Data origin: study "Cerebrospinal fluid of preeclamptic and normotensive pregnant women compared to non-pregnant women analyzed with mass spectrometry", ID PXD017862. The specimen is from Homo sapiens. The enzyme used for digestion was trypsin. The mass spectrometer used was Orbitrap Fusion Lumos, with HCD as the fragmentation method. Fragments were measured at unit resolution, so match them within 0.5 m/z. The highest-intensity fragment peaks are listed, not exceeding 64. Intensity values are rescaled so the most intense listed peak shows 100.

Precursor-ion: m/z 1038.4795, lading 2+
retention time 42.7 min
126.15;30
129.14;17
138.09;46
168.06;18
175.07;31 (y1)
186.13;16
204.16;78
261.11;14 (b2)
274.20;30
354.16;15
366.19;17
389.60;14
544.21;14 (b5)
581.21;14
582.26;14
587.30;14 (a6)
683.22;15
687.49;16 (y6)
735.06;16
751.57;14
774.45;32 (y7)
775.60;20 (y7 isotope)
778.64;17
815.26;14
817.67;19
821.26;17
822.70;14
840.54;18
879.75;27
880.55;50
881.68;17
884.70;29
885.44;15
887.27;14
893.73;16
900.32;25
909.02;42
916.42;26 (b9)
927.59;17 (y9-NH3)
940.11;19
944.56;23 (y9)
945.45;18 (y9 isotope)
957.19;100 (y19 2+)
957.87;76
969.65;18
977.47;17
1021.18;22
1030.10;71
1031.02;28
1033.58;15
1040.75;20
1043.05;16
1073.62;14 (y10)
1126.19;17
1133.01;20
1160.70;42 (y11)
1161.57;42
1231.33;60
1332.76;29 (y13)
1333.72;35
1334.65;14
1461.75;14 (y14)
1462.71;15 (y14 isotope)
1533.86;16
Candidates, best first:
#1 YPGPQ(+0.98)AEGDSEGLSQGLVDR	very likely
Modified residues: deamidation on Q5; Precursor mass error: +0.1 ppm; Intensity explained: 27%; Bond coverage: 11 of 19; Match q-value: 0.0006; Protein match: Chromogranin-A (CHGA, P10645); Protein's organism: Homo sapiens; Precursor neutral mass: 2074.944 Da